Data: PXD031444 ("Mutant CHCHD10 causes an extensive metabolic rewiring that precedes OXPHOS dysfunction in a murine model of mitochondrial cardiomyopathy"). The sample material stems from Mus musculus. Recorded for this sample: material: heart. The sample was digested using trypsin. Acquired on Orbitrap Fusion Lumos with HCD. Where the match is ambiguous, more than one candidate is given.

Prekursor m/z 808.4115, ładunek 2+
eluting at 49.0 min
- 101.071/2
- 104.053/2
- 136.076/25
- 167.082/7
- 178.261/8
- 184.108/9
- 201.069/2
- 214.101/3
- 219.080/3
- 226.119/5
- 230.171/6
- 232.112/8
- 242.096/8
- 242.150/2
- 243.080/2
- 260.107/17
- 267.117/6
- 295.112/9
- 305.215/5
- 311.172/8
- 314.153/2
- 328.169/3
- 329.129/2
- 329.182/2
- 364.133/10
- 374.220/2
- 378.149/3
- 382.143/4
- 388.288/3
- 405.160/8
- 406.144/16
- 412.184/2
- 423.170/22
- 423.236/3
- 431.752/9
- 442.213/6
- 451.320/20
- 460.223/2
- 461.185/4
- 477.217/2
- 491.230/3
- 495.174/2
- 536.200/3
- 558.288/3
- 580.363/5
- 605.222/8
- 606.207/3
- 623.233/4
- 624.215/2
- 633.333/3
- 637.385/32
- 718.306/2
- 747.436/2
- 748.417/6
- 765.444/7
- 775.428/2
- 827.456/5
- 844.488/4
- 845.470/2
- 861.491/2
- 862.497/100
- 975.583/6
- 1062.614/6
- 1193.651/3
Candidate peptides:
1. QMYMSLPQGEK(tmtpro) [almost certain, 99%]
Formula: C64[13C]7H115N15[15N]2O21S2; Monoisotopic mass: 1614.8070 Da; Matched intensity: 77%; Backbone bonds with an ion: 9 of 10
Peak assignments:
a1 101.071
immonium M 104.053
immonium Y 136.076
int MS-H2O 201.069
int MS 219.080
int PQ 226.119
a2 232.112
b2-H2O 242.096
b2-NH3 243.080
b2 260.107
int MY-CO 267.117
int MY 295.112
intact tag 305.215
int YMS-H2O 364.133
int YMS 382.143
b3-H2O 405.160
b3-NH3 406.144
int PQGE 412.184
b3 423.170
y5-NH3(2+) 423.236
y5(2+) 431.752
y1 451.320
b4-H2O 536.200
y2 580.363
b5-H2O 623.233
b5-NH3 624.215
y3 637.385
y4-H2O 747.436
y4-NH3 748.417
y4 765.444
y5-H2O 844.488
y5-NH3 845.470
y5 862.497
y6 975.583
y7 1062.614
y8 1193.651